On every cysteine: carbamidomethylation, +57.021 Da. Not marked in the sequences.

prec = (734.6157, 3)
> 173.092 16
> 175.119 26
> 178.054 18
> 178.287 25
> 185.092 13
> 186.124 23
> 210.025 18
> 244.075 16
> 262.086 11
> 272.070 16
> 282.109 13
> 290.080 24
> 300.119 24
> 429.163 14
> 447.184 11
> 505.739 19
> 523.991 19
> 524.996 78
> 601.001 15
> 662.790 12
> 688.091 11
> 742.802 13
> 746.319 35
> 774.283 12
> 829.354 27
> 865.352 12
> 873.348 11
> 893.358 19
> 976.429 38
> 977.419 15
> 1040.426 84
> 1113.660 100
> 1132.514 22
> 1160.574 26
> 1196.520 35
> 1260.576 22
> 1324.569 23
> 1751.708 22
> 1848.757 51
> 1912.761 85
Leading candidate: ECPSDECGAGVFM(ox)GS(fo)HFDR, probability 35%
Measured neutral mass: 2200.825 Da
Peak annotations: 1912.761 (y(17)), 1040.426 (y(8)), 1848.757 (y(17)-CH4SO), 976.429 (y(8)-CH4SO), 746.319 (y(6)), 1196.520 (y(10)), 829.354 (y(7)-CH4SO), 175.119 (y(1)), 300.119 (internal-PSD), 290.080 (b(2)), 1324.569 (y(12)), 1132.514 (y(10)-CH4SO), 1260.576 (y(12)-CH4SO), 1751.708 (y(16)-CH4SO), 893.358 (y(7)), 272.070 (b(2)-H2O), 429.163 (internal-PSDE), 742.802 (y(13)^2), 282.109 (internal-PSD-H2O), 662.790 (y(12)^2), 447.184 (y(7)^2), 262.086 (a(2))

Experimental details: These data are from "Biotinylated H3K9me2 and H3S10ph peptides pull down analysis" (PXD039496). Derived from Mus musculus. Conditions of this sample: strain: EGFP-SSC cell line; material: spermatogonial stem cell lysate; treatment: H3K9me2 peptide bait; time: 48 h differentiation co-culture; extract: biotin-streptavidin peptide pull-down, on-bead digest. Protein digestion was performed with trypsin. The instrument used was Orbitrap Fusion Lumos. Fragments with a clear isotope pattern were recalculated as singly charged ions.